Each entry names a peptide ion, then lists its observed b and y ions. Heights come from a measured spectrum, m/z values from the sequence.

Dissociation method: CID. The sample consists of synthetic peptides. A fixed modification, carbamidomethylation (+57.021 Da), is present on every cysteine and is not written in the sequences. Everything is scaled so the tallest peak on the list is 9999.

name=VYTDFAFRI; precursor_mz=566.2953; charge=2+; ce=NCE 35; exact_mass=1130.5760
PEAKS
263.139,3183 [b2]
288.203,1511 [y2]
327.192,35 [y5^2]
364.187,1188 [b3]
384.706,19 [y6^2]
435.229,2895 [y7^2]
435.271,2895 [y3]
479.214,1006 [b4]
500.748,9716 [b8^2]
506.309,2416 [y4]
516.761,508 [y8^2]
626.282,1199 [b5]
653.377,1966 [y5]
697.319,1333 [b6]
768.404,2295 [y6]
844.388,940 [b7]
869.452,9999 [y7]
1000.489,1417 [b8]
1032.515,253 [y8]
$$$$

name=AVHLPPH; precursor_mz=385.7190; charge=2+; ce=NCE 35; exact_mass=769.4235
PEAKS
156.077,947 [y1]
171.113,108 [b2]
211.132,21 [b4^2]
232.137,1 [y4^2]
253.130,236 [y2]
259.658,8 [b5^2]
300.666,9999 [y5^2]
308.172,1957 [b3]
308.184,1957 [b6^2]
350.182,2727 [y3]
350.200,2727 [y6^2]
421.256,1291 [b4]
463.266,1722 [y4]
518.309,134 [b5]
600.325,526 [y5]
615.361,579 [b6]
699.394,3 [y6]
$$$$

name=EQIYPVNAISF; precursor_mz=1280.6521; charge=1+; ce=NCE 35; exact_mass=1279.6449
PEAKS
366.202,6 [y3]
371.193,41 [b3]
437.239,6 [y4]
534.256,276 [b4]
551.282,207 [y5]
631.309,144 [b5]
650.351,29 [y6]
730.377,2208 [b6]
747.404,9999 [y7]
844.420,667 [b7]
910.467,5829 [y8]
915.457,3088 [b8]
1023.551,1006 [y9]
1028.541,9403 [b9]
1115.573,3474 [b10]
1151.609,46 [y10]
$$$$

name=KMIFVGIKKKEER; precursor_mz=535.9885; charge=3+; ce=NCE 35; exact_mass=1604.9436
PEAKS
175.119,310 [y1]
187.117,24 [b3^2]
217.106,79 [y3^2]
260.143,78 [b2]
281.153,586 [y4^2]
304.162,942 [y2]
310.185,25 [b5^2]
345.201,275 [y5^2]
373.227,114 [b3]
395.238,27 [b7^2]
409.248,186 [y6^2]
433.204,220 [y3]
459.286,366 [b8^2]
520.295,131 [b4]
543.835,245 [y9^2]
561.299,544 [y4]
587.381,190 [b10^2]
617.369,1146 [y10^2]
619.364,157 [b5]
651.902,487 [b11^2]
673.911,3286 [y11^2]
676.385,74 [b6]
689.394,1214 [y5]
716.423,267 [b12^2]
739.432,9999 [y12^2]
789.469,207 [b7]
817.489,637 [y6]
917.564,159 [b8]
930.573,59 [y7]
987.595,154 [y8]
1045.659,40 [b9]
1086.663,31 [y9]
1173.754,17 [b10]
1233.731,12 [y10]
$$$$